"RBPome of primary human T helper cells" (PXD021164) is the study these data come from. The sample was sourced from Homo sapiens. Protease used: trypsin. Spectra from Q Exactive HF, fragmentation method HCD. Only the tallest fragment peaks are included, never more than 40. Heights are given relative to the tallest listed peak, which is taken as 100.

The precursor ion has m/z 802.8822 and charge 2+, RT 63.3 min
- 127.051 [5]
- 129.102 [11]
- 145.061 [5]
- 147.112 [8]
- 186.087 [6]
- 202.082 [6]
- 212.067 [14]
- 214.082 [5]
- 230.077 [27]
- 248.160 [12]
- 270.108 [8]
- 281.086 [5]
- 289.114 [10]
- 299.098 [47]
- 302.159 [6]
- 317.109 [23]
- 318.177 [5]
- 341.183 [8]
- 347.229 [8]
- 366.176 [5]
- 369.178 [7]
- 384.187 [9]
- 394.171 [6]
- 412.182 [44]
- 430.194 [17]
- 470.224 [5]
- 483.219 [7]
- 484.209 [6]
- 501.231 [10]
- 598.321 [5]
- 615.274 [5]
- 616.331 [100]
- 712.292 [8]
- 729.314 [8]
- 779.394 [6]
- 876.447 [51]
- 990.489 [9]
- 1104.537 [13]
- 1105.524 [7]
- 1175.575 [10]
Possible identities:
1) (cam)-DGSLANNPYPGDVTK (prob. 45%)
2) D(cam)GSLANNPYPGDVTK (prob. 25%)
Localization is not certain.
Measured neutral mass: 1603.750 Da
Peak identities, assuming the first: 129.10 [y1-H2O+], 145.06 [a1+], 147.11 [y1+], 186.09 [AN internal], 202.08 [a2+], 212.07 [b2-H2O+], 230.08 [b2+], 248.16 [y2+], 270.11 [PGD internal], 289.11 [a3+], 299.10 [b3-H2O+], 317.11 [b3+], 347.23 [y3+], 369.18 [PGDV internal], 412.18 [b4-H2O+], 430.19 [b4+], 470.22 [PGDVT internal], 483.22 [b5-H2O+], 501.23 [b5+], 598.32 [y6-H2O+], 615.27 [b6+], 616.33 [y6+], 712.29 [b7-NH3+], 729.31 [b7+], 779.39 [y7+], 876.45 [y8+], 990.49 [y9+], 1104.54 [y10+], 1175.58 [y11+]